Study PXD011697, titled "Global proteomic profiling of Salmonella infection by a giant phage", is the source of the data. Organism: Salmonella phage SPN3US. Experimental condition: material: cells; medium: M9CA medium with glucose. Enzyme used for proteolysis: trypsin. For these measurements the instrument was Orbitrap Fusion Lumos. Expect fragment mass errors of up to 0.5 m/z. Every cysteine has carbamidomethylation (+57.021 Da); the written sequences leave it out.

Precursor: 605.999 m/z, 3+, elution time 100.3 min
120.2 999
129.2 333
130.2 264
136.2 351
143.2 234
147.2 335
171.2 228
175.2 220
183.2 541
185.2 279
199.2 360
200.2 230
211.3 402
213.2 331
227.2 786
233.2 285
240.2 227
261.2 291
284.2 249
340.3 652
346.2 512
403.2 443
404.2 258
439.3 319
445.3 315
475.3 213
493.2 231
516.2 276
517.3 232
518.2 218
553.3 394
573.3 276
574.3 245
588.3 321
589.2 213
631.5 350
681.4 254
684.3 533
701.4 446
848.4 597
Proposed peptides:
* (+42.01)-IAIVNMGNLFQQVAQK (90%)
Mods: acetylation on the N-terminus
Formula: C81H134N22O23S
Calculated mass: 1814.9713 Da
Share of listed intensity explained: 46%
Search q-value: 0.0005
Measured neutral mass: 1814.975 Da
Residues the ladder does not order: I1-A2, G7-L9, A14-Q15
Labelled peaks: imm. F = 120.2; y1 = 147.2; a2 = 199.2; b2 = 227.2; b3 = 340.3; y3 = 346.2; b4 = 439.3; y4 = 445.3; b5 = 553.3; y5 = 573.3; b6 = 684.3; y6 = 701.4; y7 = 848.4